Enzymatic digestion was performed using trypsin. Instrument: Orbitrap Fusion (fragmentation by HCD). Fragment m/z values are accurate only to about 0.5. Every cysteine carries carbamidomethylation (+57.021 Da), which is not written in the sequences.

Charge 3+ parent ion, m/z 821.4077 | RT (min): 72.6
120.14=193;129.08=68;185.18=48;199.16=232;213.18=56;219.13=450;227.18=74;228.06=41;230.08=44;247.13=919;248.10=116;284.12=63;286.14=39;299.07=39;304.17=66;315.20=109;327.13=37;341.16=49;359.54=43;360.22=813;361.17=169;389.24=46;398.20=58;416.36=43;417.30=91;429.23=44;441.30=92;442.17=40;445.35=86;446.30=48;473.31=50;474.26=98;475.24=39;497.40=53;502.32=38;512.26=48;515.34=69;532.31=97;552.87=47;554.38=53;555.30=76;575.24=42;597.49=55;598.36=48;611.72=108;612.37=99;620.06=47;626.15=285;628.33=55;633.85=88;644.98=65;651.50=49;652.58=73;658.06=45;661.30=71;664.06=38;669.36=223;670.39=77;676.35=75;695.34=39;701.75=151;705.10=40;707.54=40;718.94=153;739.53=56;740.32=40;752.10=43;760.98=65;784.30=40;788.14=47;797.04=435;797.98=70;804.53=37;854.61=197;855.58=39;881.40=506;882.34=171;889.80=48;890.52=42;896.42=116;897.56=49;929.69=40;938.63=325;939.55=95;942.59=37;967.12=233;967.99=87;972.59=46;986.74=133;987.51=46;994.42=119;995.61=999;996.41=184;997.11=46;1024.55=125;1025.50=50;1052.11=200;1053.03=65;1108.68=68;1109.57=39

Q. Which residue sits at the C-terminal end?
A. Arginine, symbol R.

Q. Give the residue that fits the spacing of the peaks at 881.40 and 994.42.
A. Observed difference: 113.02. Matching residue: leucine or isoleucine (L/I). Residue mass: 113.08.

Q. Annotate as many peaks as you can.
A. y6 532.31, y7 669.36, y8 784.30, y9 881.40, y10 994.42, y12^2 597.49, y13^2 661.30, y14^2 718.94, y16^2 797.04, y17^2 854.61, y19^2 938.63, y20^2 967.12, y21^2 995.61, y22^3 701.75, y23^2 1108.68, b2 247.13, b4 473.31, y3-NH3 286.14, a2 219.13, a4 445.35, y4 or b3 360.22, y9^2 or y13^3 441.30, y19^3 or b13-H2O^2 626.15, y22^2 or b21^2 1052.11, imm F 120.14, y7+i 670.39, y9+i 882.34

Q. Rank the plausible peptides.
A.
1) FVLIGGPADGVDQAQLPDHGDGAGR [very high]

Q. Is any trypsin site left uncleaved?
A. There are none.

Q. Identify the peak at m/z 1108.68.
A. The annotation at m/z 1108.68 is y23^2, which stands for the last 23 residues (LIGGPADGVDQAQLPDHGDGAGR), charge 2+.

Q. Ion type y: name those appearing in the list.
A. y6, y7, y8, y9, y10, y12, y13, y14, y16, y17, y19, y20, y21, y22 and y23.